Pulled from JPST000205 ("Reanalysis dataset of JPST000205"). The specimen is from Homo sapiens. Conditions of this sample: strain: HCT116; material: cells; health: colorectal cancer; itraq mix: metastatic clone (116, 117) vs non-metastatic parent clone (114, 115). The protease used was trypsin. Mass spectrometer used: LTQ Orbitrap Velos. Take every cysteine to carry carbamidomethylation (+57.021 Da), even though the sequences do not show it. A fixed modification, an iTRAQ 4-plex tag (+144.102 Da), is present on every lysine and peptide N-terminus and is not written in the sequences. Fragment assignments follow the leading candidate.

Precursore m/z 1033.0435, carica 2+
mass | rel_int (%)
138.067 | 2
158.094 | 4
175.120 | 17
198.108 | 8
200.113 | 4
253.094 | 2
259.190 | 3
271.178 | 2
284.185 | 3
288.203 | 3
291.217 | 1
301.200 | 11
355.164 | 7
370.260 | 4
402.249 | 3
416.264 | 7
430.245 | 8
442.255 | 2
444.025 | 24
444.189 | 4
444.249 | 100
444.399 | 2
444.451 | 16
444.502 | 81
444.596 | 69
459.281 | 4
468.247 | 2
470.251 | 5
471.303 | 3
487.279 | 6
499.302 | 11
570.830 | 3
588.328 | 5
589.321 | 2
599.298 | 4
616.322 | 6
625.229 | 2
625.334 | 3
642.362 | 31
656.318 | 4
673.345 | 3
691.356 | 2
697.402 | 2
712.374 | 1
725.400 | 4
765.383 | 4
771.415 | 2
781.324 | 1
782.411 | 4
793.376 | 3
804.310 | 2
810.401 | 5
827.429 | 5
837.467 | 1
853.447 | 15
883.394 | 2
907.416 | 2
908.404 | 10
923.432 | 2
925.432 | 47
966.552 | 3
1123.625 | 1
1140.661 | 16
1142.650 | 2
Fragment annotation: b7 925.432, y5 642.362, y1 175.120, y8 1140.661, internal-PKE 499.302, b7-NH3 908.404, y3 416.264, internal-PEQ 355.164, b4 616.322, b3 487.279, b3-NH3 470.251, b6 810.401, a4 588.328, b4-NH3 599.298, b5-NH3 656.318, a6 782.411, internal-PKEPE 725.400, a3 459.281, y1-NH3 158.094, y2 288.203, y8++ 570.830, y5-NH3 625.334, b5 673.345, b6-NH3 793.376, y2-NH3 271.178, b7-H2O 907.416, y6 771.415, internal-PEQL 468.247, b10++ 712.374, y8-NH3 1123.625
Likeliest peptide: RGEEGHDPKEPEQLR
Confidence: 0.99
Modified residues: only the fixed ones; Elemental formula: C81[13C]6H141N27[15N]2O29; Theoretical neutral mass: 2064.0592 Da; Precursor error: +6.4 ppm; Matched intensity: 36%; Bonds covered: 10 of 14; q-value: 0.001; Species: Homo sapiens; Neutral mass: 2064.072 Da